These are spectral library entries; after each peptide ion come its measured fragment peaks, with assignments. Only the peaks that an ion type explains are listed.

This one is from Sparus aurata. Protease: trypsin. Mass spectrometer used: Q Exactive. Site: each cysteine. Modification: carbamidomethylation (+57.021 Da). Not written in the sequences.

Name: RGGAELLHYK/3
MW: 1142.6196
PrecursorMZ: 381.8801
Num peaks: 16
84.044 10 immonium E-H2O
84.081 15 immonium K-NH3
86.096 100 immonium L/I
102.055 11 immonium E
110.071 19 immonium H
129.102 19 y1-H2O+
130.086 6 y1-NH3+
136.075 7 immonium Y
147.112 14 y1+
271.150 4 b3+
310.174 5 y2+
314.191 5 a4+
342.186 9 b4+
443.233 5 a5+
447.232 5 y3+
471.228 15 b5+
Confidence: 99%

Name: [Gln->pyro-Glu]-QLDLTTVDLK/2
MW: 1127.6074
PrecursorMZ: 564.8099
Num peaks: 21
84.045 12 a1+
84.081 14 immonium K-NH3
86.097 100 immonium L/I
88.040 3 immonium D
101.071 4 immonium Q
129.102 17 y1-H2O+
130.086 6 y1-NH3+
147.112 13 y1+
173.128 5 int TV-CO
183.112 3 int TV-H2O
197.128 9 a2+
201.122 15 int TV
215.138 4 int LT
225.123 4 b2+
229.117 5 int LD
260.196 10 y2+
316.150 3 int TVD
340.149 5 b3+
375.222 6 y3+
575.338 8 y5+
676.384 14 y6+
Confidence: 99%